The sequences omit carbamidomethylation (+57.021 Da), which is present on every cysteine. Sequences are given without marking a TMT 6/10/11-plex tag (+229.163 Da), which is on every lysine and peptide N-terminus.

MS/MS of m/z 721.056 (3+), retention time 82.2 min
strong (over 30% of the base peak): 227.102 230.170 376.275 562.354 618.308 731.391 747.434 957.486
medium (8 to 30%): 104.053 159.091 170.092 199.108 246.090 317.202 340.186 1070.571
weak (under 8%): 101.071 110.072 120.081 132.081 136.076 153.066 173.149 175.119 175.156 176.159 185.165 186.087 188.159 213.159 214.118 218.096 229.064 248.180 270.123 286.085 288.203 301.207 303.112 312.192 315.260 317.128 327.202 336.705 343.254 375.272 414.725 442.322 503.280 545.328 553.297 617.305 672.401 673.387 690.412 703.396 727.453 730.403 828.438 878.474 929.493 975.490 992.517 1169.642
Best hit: SWDIPELVNMGQWK (firm)
Modifications: only the fixed ones; Molecular formula: C94[13C]8H155N21[15N]2O26S; Calculated monoisotopic mass: 2160.1443 Da; Matched intensity: 87%; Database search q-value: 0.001
Matched peaks:
m/z 376.275: y1
m/z 562.354: y2
m/z 690.412: y3
m/z 747.434: y4
m/z 878.474: y5
m/z 992.517: y6
m/z 317.202: b1
m/z 503.280: b2
m/z 618.308: b3
m/z 731.391: b4
m/z 828.438: b5
m/z 957.486: b6
m/z 1070.571: b7
m/z 1169.642: b8
m/z 545.328: y2-NH3
m/z 672.401: y3-H2O
m/z 673.387: y3-NH3
m/z 730.403: y4-NH3
m/z 975.490: y6-NH3
m/z 703.396: a4
m/z 929.493: a6
m/z 185.165: int. LV-CO
m/z 186.087: int. GQ
m/z 199.108: int. PE-CO
m/z 213.159: int. LV
m/z 214.118: int. VN
m/z 218.096: int. NM-CO
m/z 227.102: int. PE
m/z 246.090: int. NM
m/z 303.112: int. NMG
m/z 317.128: int. MGQ
m/z 327.202: int. LVN
m/z 340.186: int. IPE
m/z 553.297: int. PELVN
m/z 101.071: imm Q
m/z 104.053: imm M
m/z 159.091: imm W
m/z 230.170: tag ion

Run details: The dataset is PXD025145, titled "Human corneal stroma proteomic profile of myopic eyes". Material from Homo sapiens was analysed. Experimental condition: run type: fraction series; material: corneal stroma tissue (surgical lenticule); clinical group: myopia; tmt channels: low myopia (3 pools) and high myopia (3 pools); fraction: fraction 14. Cleaved with trypsin. Spectra from Q Exactive, fragmentation method HCD.